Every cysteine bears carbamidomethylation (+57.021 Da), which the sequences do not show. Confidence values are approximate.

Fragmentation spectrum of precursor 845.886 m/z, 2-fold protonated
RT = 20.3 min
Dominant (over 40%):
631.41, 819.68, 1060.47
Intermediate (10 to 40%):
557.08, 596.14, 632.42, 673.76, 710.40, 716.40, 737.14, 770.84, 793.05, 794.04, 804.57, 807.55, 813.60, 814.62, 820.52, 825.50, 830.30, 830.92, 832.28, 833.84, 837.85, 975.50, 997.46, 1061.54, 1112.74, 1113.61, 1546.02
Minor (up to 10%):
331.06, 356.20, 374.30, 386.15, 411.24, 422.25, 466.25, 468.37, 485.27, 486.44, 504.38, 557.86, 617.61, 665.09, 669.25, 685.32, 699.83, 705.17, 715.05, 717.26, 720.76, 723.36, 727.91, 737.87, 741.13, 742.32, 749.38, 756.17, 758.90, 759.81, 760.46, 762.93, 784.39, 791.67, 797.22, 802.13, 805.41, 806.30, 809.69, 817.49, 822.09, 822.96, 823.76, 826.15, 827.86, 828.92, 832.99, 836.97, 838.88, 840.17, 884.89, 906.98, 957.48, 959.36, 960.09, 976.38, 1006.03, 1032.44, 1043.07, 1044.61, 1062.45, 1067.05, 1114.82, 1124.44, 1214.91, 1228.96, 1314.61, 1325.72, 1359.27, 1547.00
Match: FASCLHQSEPGCAVK
ID confidence: secure, 99%
Other possibilities: none
Chemical formula: C71H111N21O23S2 | Explained intensity: 33% | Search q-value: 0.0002 | Taxon: Eubacterium limosum
Assignments: y6 (631.41); y7 (760.46); y9 (975.50); y10 (1112.74); y10++ (557.08); y13++ (737.14); b4 (466.25); b6 (716.40); b9 (1060.47); y9-H2O (957.48); precursor-NH3++ (837.85); y6 isotope (632.42); b6 isotope (717.26); y9 isotope (976.38); b9 isotope (1061.54); y10 isotope (1113.61)

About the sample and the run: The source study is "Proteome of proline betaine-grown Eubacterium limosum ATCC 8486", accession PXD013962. The sample was taken from Eubacterium limosum. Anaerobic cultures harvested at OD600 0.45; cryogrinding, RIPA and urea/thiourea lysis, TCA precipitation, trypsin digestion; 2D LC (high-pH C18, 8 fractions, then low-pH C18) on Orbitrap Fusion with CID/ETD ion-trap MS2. The sample: strain: ATCC 8486; material: cells; medium: defined medium with 50 mM proline betaine; treatment: growth substrate proline betaine. The proteins underwent trypsin digestion. Analysis was carried out on Orbitrap Fusion. The fragment scans are low resolution (about ±0.5 m/z).